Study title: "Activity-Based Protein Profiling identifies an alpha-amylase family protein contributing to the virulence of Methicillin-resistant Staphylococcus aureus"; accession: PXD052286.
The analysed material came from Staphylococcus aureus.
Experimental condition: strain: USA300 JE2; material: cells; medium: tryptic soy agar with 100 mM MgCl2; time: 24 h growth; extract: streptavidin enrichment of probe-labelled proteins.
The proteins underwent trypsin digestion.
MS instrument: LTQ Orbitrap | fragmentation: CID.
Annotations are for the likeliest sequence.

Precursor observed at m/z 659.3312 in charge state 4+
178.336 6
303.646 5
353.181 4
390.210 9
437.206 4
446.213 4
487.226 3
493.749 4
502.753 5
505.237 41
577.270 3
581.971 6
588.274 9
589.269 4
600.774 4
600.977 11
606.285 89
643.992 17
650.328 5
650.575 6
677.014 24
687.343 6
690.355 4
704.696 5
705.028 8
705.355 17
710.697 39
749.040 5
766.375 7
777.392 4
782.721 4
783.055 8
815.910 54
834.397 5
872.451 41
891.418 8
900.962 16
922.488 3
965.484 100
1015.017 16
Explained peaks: 390.210 = y3 | 505.237 = y4 | 606.285 = y5 | 303.646 = y5 2+ | 705.355 = y6 | 353.181 = y6 2+ | 834.397 = y7 | 891.418 = y8 | 446.213 = y8 2+ | 502.753 = y9 2+ | 687.343 = b11 2+ | 766.375 = b13 2+ | 815.910 = b14 2+ | 872.451 = b15 2+ | 581.971 = b15 3+ | 900.962 = b16 2+ | 600.977 = b16 3+ | 965.484 = b17 2+ | 643.992 = b17 3+ | 1015.017 = b18 2+ | 677.014 = b18 3+ | 710.697 = b19 3+ | 749.040 = b20 3+ | 782.721 = b21 3+ | 487.226 = y4-H2O | 588.274 = y5-H2O | 437.206 = y8-H2O 2+ | 493.749 = y9-H2O 2+ | 783.055 = b21 3+ isotope
Rank 1: FLDLFDKHELDSAVIGEVTDTNR
Posterior probability: 0.90
Calculated monoisotopic mass: 2633.2973 Da; Explained intensity: 91%; Cleavages seen: 10 of 22; Measured neutral mass: 2633.296 Da